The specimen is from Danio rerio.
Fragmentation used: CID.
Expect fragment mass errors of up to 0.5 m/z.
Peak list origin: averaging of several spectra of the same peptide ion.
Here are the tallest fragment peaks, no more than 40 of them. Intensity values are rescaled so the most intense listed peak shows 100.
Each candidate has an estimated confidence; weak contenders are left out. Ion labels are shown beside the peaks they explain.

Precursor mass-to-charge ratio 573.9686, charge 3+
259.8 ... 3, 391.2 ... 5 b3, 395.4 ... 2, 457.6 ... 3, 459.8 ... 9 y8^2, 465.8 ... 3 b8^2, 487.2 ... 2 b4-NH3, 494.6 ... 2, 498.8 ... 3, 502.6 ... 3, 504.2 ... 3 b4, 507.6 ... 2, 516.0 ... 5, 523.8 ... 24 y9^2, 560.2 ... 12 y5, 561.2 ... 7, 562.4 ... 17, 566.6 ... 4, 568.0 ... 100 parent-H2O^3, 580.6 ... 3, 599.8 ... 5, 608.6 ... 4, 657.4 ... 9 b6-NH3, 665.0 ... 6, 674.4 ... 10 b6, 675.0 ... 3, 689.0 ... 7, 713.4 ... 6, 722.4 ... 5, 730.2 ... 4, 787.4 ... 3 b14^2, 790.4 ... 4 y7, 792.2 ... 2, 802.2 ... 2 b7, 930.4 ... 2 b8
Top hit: YLNLGLQQTEGQDLK, 0.99
Modifications: none
Share of listed intensity explained: 66%
Cleavages seen: 7 of 14